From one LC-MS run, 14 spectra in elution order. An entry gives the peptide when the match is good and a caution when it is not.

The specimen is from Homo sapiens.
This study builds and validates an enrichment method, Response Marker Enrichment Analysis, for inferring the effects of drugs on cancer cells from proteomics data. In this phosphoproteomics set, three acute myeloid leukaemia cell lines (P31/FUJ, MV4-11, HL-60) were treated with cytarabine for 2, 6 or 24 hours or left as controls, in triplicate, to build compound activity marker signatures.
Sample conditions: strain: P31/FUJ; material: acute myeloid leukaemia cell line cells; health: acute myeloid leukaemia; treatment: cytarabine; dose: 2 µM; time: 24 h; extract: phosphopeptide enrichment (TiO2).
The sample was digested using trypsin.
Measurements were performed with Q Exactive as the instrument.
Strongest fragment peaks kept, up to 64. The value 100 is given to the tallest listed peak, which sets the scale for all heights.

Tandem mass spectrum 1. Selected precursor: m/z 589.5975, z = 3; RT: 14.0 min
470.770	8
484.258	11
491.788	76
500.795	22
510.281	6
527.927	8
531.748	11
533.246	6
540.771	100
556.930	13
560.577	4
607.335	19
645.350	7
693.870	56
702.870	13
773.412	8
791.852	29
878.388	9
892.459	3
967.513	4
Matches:
1. SPPPRS(ph)PPPS(ph)PPTHR 0.60
2. S(ph)PPPRSPPPS(ph)PPTHR 0.25
These differ only in where the modification sits.
Fragment annotation (first sequence):
- 484.258: y9-H3PO4 2+
- 510.281: y4
- 531.748: b10-H3PO4 2+
- 533.246: y9 2+
- 556.930: precursor-H3PO4 3+
- 607.335: y5
- 773.412: y7-H3PO4
- 791.852: y13 2+
- 878.388: b8-H2O
- 967.513: y9-H3PO4

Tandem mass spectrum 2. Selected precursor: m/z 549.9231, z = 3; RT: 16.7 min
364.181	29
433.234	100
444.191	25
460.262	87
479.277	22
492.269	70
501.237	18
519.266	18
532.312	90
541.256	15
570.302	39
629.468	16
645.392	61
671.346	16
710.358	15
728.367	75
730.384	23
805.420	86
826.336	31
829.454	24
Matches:
1. KHPSS(ph)PEC(cam)LVSAQK 0.70
2. KHPS(ph)SPEC(cam)LVSAQK 0.20
These differ only in where the modification sits.
Fragment annotation (first sequence):
- 433.234: y4
- 519.266: b5-H3PO4
- 532.312: y5
- 645.392: y6
- 805.420: y7

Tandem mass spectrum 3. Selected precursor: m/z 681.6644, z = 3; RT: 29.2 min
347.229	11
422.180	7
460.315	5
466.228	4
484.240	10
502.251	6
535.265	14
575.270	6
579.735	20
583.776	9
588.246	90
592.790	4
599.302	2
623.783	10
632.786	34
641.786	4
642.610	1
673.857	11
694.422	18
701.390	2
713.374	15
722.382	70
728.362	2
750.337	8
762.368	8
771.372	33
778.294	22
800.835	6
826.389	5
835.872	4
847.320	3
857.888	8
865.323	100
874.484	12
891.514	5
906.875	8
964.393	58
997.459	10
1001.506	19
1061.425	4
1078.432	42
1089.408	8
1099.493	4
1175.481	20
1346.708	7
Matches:
1. TPTTTPPETQQS(ph)PHLSLK 0.85
2. another sequence or form 0.15
Fragment annotation:
- 347.229: y3
- 460.315: y4
- 484.240: b5-H2O
- 502.251: b5
- 599.302: b6
- 673.857: y12-H3PO4 2+
- 694.422: y6
- 722.382: y13-H3PO4 2+
- 762.368: y13-H2O 2+
- 771.372: y13 2+
- 891.514: y8-H3PO4
- 1346.708: y12-H3PO4

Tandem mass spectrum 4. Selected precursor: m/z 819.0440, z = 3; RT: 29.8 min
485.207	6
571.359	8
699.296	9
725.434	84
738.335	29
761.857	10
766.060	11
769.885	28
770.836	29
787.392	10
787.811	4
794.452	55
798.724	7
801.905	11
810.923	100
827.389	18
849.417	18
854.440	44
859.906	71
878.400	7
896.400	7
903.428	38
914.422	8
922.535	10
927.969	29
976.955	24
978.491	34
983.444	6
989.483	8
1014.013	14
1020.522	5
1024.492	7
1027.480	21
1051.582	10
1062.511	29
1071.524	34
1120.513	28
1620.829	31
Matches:
1. SQDATFSPGSEQAEKS(ph)PGPIVSR 0.99
Fragment annotation:
- 571.359: y5
- 725.434: y7
- 794.452: y8-H3PO4
- 810.923: y16-H3PO4 2+
- 854.440: y17-H3PO4 2+
- 859.906: y16 2+
- 903.428: y17 2+
- 922.535: y9-H3PO4
- 927.969: y18-H3PO4 2+
- 976.955: y18 2+
- 978.491: y19-H3PO4 2+
- 1014.013: y20-H3PO4 2+
- 1020.522: y9
- 1027.480: y19 2+
- 1051.582: y10-H3PO4
- 1071.524: y21-H3PO4 2+
- 1120.513: y21 2+
- 1620.829: y16-H3PO4

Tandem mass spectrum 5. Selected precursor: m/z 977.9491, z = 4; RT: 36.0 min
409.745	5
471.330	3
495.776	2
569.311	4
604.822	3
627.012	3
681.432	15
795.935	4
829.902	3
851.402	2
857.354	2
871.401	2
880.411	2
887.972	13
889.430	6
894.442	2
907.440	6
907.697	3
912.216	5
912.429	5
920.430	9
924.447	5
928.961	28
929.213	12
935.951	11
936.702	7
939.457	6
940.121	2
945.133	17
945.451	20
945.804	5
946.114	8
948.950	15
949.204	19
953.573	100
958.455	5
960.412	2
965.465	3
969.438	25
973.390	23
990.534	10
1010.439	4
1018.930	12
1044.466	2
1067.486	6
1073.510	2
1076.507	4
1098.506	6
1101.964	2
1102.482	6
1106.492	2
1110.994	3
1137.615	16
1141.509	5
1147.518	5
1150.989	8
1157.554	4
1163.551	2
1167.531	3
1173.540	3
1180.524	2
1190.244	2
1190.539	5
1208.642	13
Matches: unassigned

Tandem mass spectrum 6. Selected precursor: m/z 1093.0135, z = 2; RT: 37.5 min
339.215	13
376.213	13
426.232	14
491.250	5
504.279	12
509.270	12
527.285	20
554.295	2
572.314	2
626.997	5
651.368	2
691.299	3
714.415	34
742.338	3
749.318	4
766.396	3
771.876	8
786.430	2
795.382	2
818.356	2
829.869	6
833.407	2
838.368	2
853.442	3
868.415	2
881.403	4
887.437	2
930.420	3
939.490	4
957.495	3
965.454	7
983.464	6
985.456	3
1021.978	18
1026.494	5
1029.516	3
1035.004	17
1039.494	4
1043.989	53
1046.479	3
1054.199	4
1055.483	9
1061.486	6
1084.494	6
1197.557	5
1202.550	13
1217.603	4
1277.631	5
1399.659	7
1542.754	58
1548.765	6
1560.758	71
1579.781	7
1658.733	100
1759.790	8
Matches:
1. SPLQTPSSGQFSSS(ph)PIQASAK 0.85
2. another sequence or form 0.15
Fragment annotation:
- 376.213: y4
- 426.232: b4
- 504.279: y5
- 509.270: b5-H2O
- 527.285: b5
- 714.415: y7
- 829.869: y16 2+
- 881.403: y8
- 957.495: y10-H3PO4
- 965.454: b10-H2O
- 983.464: b10
- 1055.483: y10
- 1084.494: precursor-NH3 2+
- 1202.550: y11
- 1217.603: b12
- 1560.758: y16-H3PO4
- 1658.733: y16
- 1759.790: y17

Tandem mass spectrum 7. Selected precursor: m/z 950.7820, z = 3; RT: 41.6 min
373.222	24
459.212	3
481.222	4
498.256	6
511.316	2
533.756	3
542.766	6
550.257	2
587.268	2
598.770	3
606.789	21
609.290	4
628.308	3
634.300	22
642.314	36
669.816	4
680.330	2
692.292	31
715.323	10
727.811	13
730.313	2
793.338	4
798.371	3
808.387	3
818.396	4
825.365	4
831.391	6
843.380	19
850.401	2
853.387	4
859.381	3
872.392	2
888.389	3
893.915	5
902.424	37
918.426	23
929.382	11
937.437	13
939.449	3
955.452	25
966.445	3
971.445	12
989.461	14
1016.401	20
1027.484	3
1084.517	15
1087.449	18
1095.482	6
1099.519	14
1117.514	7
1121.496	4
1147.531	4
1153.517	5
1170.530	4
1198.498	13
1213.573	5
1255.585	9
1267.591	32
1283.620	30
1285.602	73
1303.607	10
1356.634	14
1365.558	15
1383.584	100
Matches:
1. ISEEQQQLQQALAPAQASSNSST(ph)PTR 0.45
2. ISEEQQQLQQALAPAQASSNSS(ph)TPTR 0.25
3. ISEEQQQLQQALAPAQASSNS(ph)STPTR 0.20
4. ISEEQQQLQQALAPAQASS(ph)NSSTPTR 0.05
These differ only in where the modification sits.
Fragment annotation (first sequence):
- 373.222: y3
- 459.212: b4
- 587.268: b5
- 692.292: y13 2+
- 715.323: b6
- 727.811: y14 2+
- 825.365: b7-H2O
- 831.391: y8-H3PO4
- 843.380: b7
- 918.426: y9-H3PO4
- 929.382: y8
- 939.449: b8-NH3
- 989.461: y10-H3PO4
- 1016.401: y9
- 1084.517: b9
- 1087.449: y10
- 1117.514: y11-H3PO4
- 1283.620: b11
- 1285.602: y13-H3PO4
- 1356.634: y14-H3PO4
- 1365.558: y13-H2O
- 1383.584: y13

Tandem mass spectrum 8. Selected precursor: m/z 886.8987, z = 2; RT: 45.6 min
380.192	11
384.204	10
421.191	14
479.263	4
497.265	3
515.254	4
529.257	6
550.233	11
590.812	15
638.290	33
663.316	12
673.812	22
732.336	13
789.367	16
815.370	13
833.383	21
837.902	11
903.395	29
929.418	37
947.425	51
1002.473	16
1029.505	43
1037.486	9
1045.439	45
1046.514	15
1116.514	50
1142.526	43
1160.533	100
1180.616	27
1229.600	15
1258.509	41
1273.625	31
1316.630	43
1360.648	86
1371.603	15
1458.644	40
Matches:
1. GASVSINVNTS(ph)LEDMR 0.85
2. GASVSINVNT(ph)SLEDMR 0.15
These differ only in where the modification sits.
Fragment annotation (first sequence):
- 421.191: y3
- 497.265: b6-H2O
- 550.233: y4
- 663.316: y5
- 732.336: y6-H3PO4
- 833.383: y7-H3PO4
- 837.902: precursor-H3PO4 2+
- 947.425: y8-H3PO4
- 1046.514: y9-H3PO4
- 1160.533: y10-H3PO4
- 1258.509: y10
- 1273.625: y11-H3PO4
- 1360.648: y12-H3PO4
- 1371.603: y11
- 1458.644: y12

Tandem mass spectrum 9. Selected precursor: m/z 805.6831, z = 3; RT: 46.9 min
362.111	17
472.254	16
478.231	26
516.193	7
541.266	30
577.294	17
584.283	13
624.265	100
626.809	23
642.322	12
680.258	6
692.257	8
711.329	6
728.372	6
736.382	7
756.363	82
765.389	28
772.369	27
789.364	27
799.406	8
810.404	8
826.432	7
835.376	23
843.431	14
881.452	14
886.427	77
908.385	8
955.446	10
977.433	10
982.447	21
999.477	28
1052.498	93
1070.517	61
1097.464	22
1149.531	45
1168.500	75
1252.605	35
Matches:
1. RLSDS(ph)PVFDAPPS(ph)PPDSLSDR 0.95
Fragment annotation:
- 362.111: int PPS(ph)
- 472.254: b4
- 478.231: y9-H3PO4 2+
- 541.266: b5-H3PO4
- 577.294: y5
- 584.283: b11-H3PO4 2+
- 624.265: y11 2+
- 789.364: y7
- 835.376: b7
- 886.427: y8
- 955.446: y9-H3PO4
- 982.447: b8
- 999.477: b9-H3PO4
- 1052.498: y10-H3PO4
- 1070.517: b10-H3PO4
- 1097.464: b9
- 1149.531: y11-H3PO4
- 1168.500: b10

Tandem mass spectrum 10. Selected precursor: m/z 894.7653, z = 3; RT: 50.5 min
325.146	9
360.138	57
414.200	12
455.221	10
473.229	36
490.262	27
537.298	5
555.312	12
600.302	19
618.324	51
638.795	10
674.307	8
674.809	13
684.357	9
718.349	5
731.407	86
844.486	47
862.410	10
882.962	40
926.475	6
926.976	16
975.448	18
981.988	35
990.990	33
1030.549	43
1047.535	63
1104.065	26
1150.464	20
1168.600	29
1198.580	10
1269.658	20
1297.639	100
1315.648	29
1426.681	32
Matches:
1. TEELIESPKLESS(ph)EGEIIQTVDR 0.55
2. TEELIESPKLES(ph)SEGEIIQTVDR 0.30
3. another sequence or form 0.15
These differ only in where the modification sits.
Fragment annotation (first sequence):
- 360.138: b3
- 455.221: b4-H2O
- 473.229: b4
- 490.262: y4
- 555.312: int PKLES
- 600.302: y5-H2O
- 618.324: y5
- 731.407: y6
- 844.486: y7
- 975.448: y17-H2O 2+
- 1030.549: y9
- 1269.658: b11
- 1315.648: y12-H3PO4

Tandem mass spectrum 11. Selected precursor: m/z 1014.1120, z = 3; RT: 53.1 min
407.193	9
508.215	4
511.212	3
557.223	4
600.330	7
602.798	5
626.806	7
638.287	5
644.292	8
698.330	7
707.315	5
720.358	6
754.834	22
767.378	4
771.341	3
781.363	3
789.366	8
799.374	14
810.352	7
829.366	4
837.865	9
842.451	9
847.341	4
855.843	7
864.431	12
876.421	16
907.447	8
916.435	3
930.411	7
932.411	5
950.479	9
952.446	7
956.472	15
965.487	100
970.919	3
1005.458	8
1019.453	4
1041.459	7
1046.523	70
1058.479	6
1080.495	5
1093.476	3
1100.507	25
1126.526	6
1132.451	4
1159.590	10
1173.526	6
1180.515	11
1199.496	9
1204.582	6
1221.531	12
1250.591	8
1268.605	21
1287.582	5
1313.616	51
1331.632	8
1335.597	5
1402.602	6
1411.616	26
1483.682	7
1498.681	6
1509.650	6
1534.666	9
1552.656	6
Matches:
1. HSPAPPPDPGFPAPS(ph)PPPADS(ph)PSEGFSLK 0.80
2. another sequence or form 0.20
Fragment annotation:
- 407.193: int PPPD
- 754.834: y14 2+
- 767.378: y7
- 781.363: b8-H2O
- 799.374: b8
- 837.865: y16-H3PO4 2+
- 864.431: y8
- 956.472: b20-H3PO4 2+
- 970.919: y18 2+
- 1005.458: b20 2+
- 1100.507: b11
- 1199.496: y11-H2O
- 1250.591: b13-H2O
- 1268.605: b13
- 1313.616: y13-H3PO4
- 1411.616: y13

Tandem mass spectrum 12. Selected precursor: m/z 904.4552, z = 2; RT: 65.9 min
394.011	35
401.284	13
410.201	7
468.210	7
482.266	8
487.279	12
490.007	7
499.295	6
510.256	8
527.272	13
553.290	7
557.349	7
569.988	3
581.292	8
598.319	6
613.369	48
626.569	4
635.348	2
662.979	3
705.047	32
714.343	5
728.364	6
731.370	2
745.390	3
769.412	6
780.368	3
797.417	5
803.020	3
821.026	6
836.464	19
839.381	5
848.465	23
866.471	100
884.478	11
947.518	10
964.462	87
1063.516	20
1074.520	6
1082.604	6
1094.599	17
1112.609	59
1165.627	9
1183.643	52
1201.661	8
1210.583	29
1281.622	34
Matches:
1. GIENLAFVPSS(ph)PDILR 0.95
Fragment annotation:
- 401.284: y3
- 499.295: y4-NH3
- 510.256: b5-NH3
- 581.292: b6-NH3
- 598.319: b6
- 613.369: y5
- 728.364: b7-NH3
- 745.390: b7
- 769.412: y7-H3PO4
- 780.368: y6
- 866.471: y8-H3PO4
- 964.462: y8
- 1063.516: y9
- 1112.609: y10-H3PO4
- 1183.643: y11-H3PO4
- 1210.583: y10
- 1281.622: y11

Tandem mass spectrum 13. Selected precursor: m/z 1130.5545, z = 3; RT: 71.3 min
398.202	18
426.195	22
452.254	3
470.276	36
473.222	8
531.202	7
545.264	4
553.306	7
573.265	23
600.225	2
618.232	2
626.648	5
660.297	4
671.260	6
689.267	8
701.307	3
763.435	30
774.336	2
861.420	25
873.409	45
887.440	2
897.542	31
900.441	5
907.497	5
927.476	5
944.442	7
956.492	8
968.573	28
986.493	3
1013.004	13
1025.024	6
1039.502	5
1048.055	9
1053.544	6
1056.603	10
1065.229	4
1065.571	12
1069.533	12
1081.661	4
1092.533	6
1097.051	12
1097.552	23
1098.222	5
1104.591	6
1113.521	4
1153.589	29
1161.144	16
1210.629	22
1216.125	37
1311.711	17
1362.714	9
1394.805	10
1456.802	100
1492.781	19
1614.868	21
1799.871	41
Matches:
1. (pyro)-QGSGLFSNVLISGHGPGAHPQLPLT(ph)PLT(ph)PTPR 0.95
Fragment annotation:
- 398.202: a5
- 426.195: b5
- 452.254: y4-H2O
- 470.276: y4
- 553.306: y5-H3PO4
- 573.265: b6
- 660.297: b7
- 763.435: y7-H3PO4
- 774.336: b8
- 861.420: y7
- 873.409: b9
- 900.441: b19 2+
- 944.442: y8-H3PO4
- 956.492: y18-H3PO4 2+
- 986.493: b10
- 1013.004: b21 2+
- 1025.024: y19-H3PO4 2+
- 1053.544: y20-H3PO4 2+
- 1069.533: b22 2+
- 1097.051: y21-H3PO4 2+
- 1097.552: y21-H3PO4 2+ iso1
- 1153.589: y22-H3PO4 2+
- 1216.125: b25-H3PO4 2+
- 1492.781: y13-H3PO4
- 1799.871: b19

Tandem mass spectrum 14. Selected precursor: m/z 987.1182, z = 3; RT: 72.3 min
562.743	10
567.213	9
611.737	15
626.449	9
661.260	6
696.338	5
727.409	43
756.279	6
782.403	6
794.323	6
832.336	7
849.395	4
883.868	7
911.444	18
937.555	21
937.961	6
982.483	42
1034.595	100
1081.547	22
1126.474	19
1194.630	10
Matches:
1. RHS(ph)PES(ph)PSIAVVESELVAEYITTER 0.80
2. RHS(ph)PESPS(ph)IAVVESELVAEYITTER 0.05
3. another sequence or form 0.15
These differ only in where the modification sits.
Fragment annotation (first sequence):
- 562.743: b10-H3PO4 2+
- 567.213: b9-H2O 2+
- 611.737: b10 2+
- 661.260: b11 2+
- 756.279: b6-H3PO4
- 782.403: y6
- 911.444: y7
- 982.483: y8
- 1081.547: y9
- 1194.630: y10